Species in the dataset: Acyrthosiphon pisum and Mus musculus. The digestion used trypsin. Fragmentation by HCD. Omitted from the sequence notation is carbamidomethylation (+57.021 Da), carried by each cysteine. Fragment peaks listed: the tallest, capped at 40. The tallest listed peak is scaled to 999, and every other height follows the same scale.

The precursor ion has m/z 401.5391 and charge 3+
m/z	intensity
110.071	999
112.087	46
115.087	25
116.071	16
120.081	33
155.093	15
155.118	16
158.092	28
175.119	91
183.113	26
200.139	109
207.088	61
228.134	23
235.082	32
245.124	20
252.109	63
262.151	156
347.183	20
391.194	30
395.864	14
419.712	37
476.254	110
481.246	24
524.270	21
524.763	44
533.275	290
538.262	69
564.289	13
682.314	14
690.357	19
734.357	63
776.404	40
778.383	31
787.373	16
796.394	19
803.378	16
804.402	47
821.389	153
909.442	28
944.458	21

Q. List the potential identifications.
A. HNLSGRFESR 99%

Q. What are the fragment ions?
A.
110.071 → immonium H
112.087 → immonium R-NH3
120.081 → immonium F
158.092 → y1-NH3
175.119 → y1
200.139 → int. NL-CO
228.134 → int. NL
235.082 → b2-NH3
245.124 → y2-NH3
252.109 → b2
262.151 → y2
347.183 → b3-H2O
391.194 → y3
395.864 → prec-NH3 3+
419.712 → y7 2+
476.254 → y8 2+
524.270 → y9-H2O 2+
524.763 → y9-NH3 2+
533.275 → y9 2+
538.262 → y4
734.357 → y6-NH3
821.389 → y7-NH3

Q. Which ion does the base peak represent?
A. The ion immonium H gives the peak at m/z 110.071; it corresponds to the immonium ion of histidine.